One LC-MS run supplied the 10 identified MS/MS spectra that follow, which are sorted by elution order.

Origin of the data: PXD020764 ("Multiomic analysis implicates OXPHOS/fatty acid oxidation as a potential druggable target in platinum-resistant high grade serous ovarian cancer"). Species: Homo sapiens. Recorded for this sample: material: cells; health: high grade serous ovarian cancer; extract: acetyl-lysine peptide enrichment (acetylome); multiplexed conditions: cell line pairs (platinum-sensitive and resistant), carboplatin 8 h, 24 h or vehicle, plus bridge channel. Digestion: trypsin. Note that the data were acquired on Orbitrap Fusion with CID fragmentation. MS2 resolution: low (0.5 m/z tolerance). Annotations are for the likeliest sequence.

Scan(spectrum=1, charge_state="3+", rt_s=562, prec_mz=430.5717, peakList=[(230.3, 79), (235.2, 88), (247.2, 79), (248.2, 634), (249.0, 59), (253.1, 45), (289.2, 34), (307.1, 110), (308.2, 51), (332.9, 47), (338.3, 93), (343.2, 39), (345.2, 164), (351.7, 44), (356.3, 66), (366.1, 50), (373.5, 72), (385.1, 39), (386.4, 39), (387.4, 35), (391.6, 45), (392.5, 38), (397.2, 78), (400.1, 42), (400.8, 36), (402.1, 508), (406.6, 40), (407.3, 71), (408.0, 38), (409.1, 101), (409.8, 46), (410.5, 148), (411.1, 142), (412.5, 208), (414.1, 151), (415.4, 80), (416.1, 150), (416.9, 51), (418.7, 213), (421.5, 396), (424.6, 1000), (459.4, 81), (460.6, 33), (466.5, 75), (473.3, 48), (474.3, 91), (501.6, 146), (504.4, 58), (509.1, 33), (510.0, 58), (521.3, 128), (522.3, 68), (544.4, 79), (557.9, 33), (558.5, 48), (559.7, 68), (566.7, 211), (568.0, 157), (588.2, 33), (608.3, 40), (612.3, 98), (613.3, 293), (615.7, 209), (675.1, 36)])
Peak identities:
y_2: 289.2
y_3: 459.4
y_5^2: 338.3
b_2: 402.1
b_4: 544.4
b_8^2: 501.6
precursor-18^3: 424.6
y_3 isotope: 460.6
Match: [TMT6plex]-TAAAASEK[Acetyl]NR (high)
Matched intensity: 26%
Measured neutral mass: 1288.693 Da
Stretches of unproven order: T1-A2, S6-E7, N9-R10

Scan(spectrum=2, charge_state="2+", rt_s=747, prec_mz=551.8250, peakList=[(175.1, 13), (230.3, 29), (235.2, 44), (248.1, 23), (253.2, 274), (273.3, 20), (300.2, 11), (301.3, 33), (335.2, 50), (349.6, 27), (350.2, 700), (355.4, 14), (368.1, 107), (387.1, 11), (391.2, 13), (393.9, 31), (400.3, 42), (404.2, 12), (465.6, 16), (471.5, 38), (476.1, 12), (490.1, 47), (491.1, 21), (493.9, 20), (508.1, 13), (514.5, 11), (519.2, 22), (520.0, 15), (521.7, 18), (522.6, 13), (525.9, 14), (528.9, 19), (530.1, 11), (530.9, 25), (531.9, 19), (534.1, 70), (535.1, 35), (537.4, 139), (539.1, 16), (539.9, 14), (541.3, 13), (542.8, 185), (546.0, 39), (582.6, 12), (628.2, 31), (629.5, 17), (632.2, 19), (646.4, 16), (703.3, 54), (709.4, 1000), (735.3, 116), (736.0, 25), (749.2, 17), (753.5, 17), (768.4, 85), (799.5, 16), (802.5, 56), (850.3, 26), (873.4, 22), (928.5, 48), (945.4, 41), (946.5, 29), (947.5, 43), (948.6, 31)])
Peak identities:
y_6: 703.3
y_7: 802.5
b_1: 301.3
b_2: 400.3
b_3: 471.5
b_7: 928.5
precursor-18^2: 542.8
Match: [TMT6plex]-AVAASK[Acetyl]ER (fairly high)
Matched intensity: 11%
Measured neutral mass: 1101.635 Da
Stretches of unproven order: A4-E7

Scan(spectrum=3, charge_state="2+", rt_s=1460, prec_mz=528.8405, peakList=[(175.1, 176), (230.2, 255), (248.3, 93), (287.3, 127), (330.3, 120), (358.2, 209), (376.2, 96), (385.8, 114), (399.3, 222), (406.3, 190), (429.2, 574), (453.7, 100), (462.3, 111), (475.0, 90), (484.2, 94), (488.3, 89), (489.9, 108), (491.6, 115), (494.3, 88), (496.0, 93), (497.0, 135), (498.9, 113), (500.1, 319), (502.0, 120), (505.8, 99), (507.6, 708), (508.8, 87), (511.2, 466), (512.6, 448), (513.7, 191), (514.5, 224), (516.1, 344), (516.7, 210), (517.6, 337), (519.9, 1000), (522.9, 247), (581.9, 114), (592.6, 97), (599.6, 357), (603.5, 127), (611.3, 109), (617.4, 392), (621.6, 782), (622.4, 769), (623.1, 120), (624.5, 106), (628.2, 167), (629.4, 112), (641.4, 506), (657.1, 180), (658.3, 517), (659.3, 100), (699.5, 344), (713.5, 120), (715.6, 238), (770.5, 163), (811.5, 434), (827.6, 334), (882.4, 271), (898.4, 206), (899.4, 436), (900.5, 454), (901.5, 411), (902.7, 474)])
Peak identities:
y_1: 175.1
y_5: 628.2
y_6: 699.5
y_7: 770.5
y_7^2: 385.8
b_1: 287.3
b_2: 358.2
b_3: 429.2
b_5: 641.4
b_6: 811.5
y_5-17: 611.3
precursor-18^2: 519.9
Match: [TMT6plex]-GAAVIK[Acetyl]AR (high)
Matched intensity: 24%
Measured neutral mass: 1055.666 Da
Stretches of unproven order: V4-I5

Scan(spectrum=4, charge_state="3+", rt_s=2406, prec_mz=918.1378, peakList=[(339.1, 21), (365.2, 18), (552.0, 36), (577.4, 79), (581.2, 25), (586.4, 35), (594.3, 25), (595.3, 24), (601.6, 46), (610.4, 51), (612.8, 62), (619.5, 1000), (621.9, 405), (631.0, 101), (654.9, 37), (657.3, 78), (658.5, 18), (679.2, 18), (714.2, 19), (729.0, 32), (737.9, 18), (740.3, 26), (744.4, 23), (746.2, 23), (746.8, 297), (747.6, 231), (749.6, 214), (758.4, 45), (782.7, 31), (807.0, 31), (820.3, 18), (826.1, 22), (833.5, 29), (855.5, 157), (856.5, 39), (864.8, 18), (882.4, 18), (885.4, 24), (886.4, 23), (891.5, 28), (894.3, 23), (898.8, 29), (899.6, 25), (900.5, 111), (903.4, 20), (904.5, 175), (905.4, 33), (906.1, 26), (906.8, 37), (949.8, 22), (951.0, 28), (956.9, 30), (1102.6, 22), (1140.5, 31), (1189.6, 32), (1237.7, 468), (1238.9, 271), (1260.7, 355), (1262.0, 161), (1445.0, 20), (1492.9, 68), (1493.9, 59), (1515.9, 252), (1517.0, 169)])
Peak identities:
y_6: 657.3
y_8: 855.5
y_12: 1237.7
y_12^2: 619.5
y_13^2: 654.9
y_15: 1492.9
y_15^2: 746.8
y_16^2: 782.7
y_17^2: 826.1
b_6: 833.5
b_7: 904.5
b_9: 1102.6
b_10: 1189.6
b_11: 1260.7
b_11^2: 631.0
b_14: 1515.9
b_15^2: 807.0
b_14-18^2: 749.6
y_6 isotope: 658.5
y_8 isotope: 856.5
b_7 isotope: 905.4
y_12 isotope: 1238.9
y_15 isotope: 1493.9
b_14 isotope: 1517.0
Match: [TMT6plex]-AQTSTDAPTSAPSAPPSTPTPSAGK[Acetyl]R (fairly high)
Matched intensity: 67%
Measured neutral mass: 2751.392 Da
Stretches of unproven order: A1-D6, P8-T9, P12-S13, P16-T18, P19-T20, P21-R26

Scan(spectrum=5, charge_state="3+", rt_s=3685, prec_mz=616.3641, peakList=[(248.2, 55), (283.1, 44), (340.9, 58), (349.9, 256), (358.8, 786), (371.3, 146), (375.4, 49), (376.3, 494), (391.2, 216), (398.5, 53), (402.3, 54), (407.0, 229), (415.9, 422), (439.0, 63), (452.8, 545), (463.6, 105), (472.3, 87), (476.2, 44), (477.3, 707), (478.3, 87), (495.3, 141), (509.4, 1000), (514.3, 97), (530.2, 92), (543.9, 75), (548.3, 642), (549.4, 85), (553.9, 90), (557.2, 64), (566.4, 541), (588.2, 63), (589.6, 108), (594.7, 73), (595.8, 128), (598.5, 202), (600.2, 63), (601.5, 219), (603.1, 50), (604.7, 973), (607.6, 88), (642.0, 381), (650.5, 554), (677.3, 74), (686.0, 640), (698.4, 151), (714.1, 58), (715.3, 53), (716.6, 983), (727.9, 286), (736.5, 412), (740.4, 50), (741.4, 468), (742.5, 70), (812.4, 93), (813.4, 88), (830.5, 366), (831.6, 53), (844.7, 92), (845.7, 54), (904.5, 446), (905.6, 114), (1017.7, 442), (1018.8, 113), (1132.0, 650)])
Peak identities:
y_1: 376.3
y_2: 477.3
y_3: 548.3
y_5: 716.6
y_5^2: 358.8
y_6: 830.5
y_6^2: 415.9
y_7^2: 472.3
y_8^2: 553.9
b_3: 514.3
b_5: 741.4
b_5^2: 371.3
b_6: 904.5
b_6^2: 452.8
b_7: 1017.7
b_7^2: 509.4
b_8^2: 566.4
b_10^2: 650.5
b_11^2: 686.0
b_12^2: 736.5
y_3-18: 530.2
y_4-18: 601.5
y_5-18: 698.4
y_6-18^2: 407.0
y_2 isotope: 478.3
y_3 isotope: 549.4
b_5 isotope: 742.5
y_6 isotope: 831.6
b_6 isotope: 905.6
b_7 isotope: 1018.8
Match: [TMT6plex]-QGVGK[Acetyl]YINPAATK[TMT6plex] (high)
Matched intensity: 69%
Measured neutral mass: 1846.070 Da
Stretches of unproven order: Q1-V3, G4-K5, P9-A10

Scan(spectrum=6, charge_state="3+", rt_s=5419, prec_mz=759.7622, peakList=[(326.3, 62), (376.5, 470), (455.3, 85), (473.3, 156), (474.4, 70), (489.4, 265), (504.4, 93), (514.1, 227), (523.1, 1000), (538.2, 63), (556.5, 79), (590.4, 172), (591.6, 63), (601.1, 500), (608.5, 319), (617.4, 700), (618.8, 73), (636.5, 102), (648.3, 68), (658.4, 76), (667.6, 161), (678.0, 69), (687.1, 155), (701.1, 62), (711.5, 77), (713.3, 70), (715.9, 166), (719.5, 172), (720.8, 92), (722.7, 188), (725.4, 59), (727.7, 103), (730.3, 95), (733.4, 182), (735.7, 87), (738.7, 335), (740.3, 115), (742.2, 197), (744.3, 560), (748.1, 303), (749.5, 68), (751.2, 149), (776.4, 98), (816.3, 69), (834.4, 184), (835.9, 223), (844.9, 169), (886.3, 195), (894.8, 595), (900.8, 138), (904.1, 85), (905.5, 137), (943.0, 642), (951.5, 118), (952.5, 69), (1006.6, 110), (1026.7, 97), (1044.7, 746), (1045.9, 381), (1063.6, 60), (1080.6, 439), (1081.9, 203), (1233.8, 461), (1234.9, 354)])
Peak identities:
y_1: 376.5
y_2: 489.4
y_3: 590.4
y_4: 719.5
y_5: 834.4
y_7: 1044.7
y_9^2: 636.5
y_10^2: 687.1
b_4: 648.3
b_5: 776.4
b_6: 905.5
b_7: 1006.6
b_8: 1063.6
b_9: 1233.8
b_9^2: 617.4
b_11^2: 722.7
b_13^2: 844.9
b_14^2: 894.8
b_15^2: 951.5
y_7-18: 1026.7
y_10-18^2: 678.0
b_9 isotope: 1234.9
Match: [TMT6plex]-AAYLQETGK[Acetyl]PLDETLK[TMT6plex] (high)
Matched intensity: 40%
Measured neutral mass: 2276.265 Da
Stretches of unproven order: A1-L4, P10-L11

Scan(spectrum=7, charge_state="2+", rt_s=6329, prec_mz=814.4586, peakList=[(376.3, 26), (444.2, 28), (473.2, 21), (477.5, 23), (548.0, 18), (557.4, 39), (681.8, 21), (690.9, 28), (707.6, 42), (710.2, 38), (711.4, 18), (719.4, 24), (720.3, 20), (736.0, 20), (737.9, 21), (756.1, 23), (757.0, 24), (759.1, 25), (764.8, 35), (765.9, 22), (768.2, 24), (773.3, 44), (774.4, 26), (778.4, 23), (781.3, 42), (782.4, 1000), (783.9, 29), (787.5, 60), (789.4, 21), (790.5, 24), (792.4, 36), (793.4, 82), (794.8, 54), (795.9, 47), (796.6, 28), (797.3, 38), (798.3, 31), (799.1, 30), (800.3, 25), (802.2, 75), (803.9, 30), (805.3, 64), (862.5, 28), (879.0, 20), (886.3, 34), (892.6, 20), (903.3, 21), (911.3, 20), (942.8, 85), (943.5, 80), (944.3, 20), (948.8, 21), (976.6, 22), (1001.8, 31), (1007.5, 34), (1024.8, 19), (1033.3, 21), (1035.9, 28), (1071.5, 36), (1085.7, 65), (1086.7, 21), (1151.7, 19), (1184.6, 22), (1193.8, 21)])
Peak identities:
y_9: 1071.5
y_10: 1184.6
b_2: 444.2
b_3: 557.4
b_9: 1193.8
b_5-18: 787.5
Match: [TMT6plex]-TLITFAGM[Oxidation]IPYR (fairly high)
Matched intensity: 7%
Measured neutral mass: 1626.903 Da
Stretches of unproven order: T1-L2, T4-I9, P10-R12

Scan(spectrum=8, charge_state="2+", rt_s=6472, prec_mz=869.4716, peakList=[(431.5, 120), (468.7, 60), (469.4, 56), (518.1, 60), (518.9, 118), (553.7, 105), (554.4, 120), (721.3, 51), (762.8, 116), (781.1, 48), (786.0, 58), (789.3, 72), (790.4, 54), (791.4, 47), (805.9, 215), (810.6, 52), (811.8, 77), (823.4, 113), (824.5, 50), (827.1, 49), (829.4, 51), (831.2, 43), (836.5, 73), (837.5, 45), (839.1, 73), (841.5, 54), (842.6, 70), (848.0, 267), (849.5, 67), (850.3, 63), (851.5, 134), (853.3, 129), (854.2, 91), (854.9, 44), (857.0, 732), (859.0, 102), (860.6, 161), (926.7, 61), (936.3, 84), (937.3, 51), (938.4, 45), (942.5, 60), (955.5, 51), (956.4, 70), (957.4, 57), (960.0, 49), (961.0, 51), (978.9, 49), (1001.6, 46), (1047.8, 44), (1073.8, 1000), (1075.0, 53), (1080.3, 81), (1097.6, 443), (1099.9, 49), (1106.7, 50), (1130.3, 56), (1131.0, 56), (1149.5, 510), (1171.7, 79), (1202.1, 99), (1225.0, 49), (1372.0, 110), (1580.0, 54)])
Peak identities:
y_11: 1372.0
precursor-18^2: 860.6
Match: [TMT6plex]-HTVYNIITNFMR (fairly high)
Matched intensity: 4%
Measured neutral mass: 1736.929 Da
Stretches of unproven order: T2-R12

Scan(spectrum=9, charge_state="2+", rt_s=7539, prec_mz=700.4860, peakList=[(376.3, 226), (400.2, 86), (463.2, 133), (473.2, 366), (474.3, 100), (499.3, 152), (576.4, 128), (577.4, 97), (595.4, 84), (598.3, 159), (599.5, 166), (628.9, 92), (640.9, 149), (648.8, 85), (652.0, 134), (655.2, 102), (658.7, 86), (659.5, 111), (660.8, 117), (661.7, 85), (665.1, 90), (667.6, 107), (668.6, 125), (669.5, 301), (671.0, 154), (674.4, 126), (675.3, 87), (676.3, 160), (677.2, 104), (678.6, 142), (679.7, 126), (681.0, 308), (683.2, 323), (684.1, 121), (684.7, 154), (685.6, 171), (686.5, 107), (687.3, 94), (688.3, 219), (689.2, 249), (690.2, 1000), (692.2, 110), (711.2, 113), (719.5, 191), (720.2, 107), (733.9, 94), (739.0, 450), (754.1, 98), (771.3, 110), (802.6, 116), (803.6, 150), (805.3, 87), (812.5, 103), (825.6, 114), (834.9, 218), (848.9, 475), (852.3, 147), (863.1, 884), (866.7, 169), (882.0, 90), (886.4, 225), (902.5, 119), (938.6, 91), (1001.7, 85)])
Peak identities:
y_1: 376.3
y_2: 463.2
y_3: 576.4
y_5: 802.6
b_2: 400.2
b_3: 499.3
b_4: 598.3
Match: [TMT6plex]-GLVVLLISK[TMT6plex] (fairly high)
Matched intensity: 9%
Measured neutral mass: 1398.957 Da
Stretches of unproven order: G1-L2

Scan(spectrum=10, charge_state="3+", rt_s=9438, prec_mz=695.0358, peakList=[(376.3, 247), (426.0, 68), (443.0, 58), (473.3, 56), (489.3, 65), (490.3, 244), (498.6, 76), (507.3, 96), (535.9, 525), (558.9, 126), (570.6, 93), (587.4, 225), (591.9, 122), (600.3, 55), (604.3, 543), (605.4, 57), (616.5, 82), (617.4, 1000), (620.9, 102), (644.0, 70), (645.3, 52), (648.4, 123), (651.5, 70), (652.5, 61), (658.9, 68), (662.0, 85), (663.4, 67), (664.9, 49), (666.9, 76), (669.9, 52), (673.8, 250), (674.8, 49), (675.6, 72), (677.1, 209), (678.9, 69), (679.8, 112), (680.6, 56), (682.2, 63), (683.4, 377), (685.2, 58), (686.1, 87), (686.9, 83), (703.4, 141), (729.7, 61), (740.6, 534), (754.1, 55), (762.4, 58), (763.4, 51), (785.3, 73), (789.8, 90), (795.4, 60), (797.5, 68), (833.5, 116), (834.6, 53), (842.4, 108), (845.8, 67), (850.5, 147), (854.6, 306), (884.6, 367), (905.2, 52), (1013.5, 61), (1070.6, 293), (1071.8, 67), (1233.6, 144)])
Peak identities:
y_1: 376.3
y_2: 490.3
y_3: 604.3
y_4: 703.4
y_5: 850.5
y_5^2: 426.0
y_6: 1013.5
y_6^2: 507.3
y_7^2: 600.3
b_5: 785.3
b_6: 884.6
b_6^2: 443.0
b_7: 1070.6
b_7^2: 535.9
b_8: 1233.6
b_8^2: 617.4
b_10^2: 740.6
b_11^2: 797.5
b_12^2: 854.6
y_2-17: 473.3
y_3-17: 587.4
y_5-17: 833.5
y_3 isotope: 605.4
y_5-17 isotope: 834.6
b_7 isotope: 1071.8
Match: [TMT6plex]-YFGGMVWYFVNNK[TMT6plex] (high)
Matched intensity: 61%
Measured neutral mass: 2082.086 Da
Stretches of unproven order: Y1-M5